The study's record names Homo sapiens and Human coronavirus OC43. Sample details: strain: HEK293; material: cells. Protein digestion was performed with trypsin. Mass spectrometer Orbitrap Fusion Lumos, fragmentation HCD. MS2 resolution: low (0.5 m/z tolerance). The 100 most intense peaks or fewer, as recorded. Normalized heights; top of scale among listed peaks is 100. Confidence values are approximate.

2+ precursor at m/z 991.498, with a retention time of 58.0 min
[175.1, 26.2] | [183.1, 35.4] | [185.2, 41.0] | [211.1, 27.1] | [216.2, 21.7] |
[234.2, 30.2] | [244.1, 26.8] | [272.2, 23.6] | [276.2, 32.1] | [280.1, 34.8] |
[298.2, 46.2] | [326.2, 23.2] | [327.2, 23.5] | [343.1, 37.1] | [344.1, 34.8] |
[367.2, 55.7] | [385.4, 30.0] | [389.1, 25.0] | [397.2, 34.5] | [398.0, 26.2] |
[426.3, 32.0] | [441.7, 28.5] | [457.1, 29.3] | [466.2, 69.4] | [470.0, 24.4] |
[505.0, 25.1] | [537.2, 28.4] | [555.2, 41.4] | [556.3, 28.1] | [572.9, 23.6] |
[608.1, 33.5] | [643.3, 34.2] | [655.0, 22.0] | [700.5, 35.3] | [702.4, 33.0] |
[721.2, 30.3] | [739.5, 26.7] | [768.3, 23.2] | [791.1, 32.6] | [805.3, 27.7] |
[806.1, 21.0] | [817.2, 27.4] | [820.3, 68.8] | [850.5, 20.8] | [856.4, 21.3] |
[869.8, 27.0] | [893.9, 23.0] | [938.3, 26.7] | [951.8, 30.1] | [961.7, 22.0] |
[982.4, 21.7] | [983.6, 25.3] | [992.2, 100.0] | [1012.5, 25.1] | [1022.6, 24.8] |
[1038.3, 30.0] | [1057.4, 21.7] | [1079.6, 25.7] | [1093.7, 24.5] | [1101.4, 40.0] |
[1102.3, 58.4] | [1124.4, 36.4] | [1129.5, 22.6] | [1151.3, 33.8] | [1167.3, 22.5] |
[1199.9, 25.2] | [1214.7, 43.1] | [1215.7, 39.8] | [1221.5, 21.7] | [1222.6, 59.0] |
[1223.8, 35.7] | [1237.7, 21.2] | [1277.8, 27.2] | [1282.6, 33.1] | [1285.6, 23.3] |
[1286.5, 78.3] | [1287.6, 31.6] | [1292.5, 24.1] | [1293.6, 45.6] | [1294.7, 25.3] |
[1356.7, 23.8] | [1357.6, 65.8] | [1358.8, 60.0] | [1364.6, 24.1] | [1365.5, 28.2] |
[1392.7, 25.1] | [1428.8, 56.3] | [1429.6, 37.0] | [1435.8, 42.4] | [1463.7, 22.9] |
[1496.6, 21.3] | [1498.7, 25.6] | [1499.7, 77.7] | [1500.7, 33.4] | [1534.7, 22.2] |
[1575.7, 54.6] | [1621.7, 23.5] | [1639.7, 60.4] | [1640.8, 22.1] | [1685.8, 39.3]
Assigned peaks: 276.2 y2 +EK, 938.3 y9, 1101.4 y10 +Y, 1214.7 y11 +I, 1285.6 y12 +A, 643.3 y12++, 1356.7 y13 +A, 1498.7 y15 +AA, 185.2 b2 +SP, 298.2 b3 +I, 385.4 b4 +S, 555.2 b6 +VA, 768.3 b9 +AAA, 280.1 b3-H2O, 367.2 b4-H2O, 466.2 b5-H2O, 608.1 y11++ or b7-H2O, 982.4 prec-H2O++, 1215.7 y11 13C
Assignment: SPISVAAAAIYM[Oxidation]ASQASAEK, 0.99
Modified residues: oxidation on M12
Calculated monoisotopic mass: 1980.9826 Da
Explained intensity: 20%
Bond coverage: 11 of 19
Protein match: Transcription initiation factor IIB (GTF2B, Q00403)
Species: Homo sapiens
Measured neutral mass: 1980.981 Da
Order not shown by the fragments: S1-P2, M12-A18, E19-K20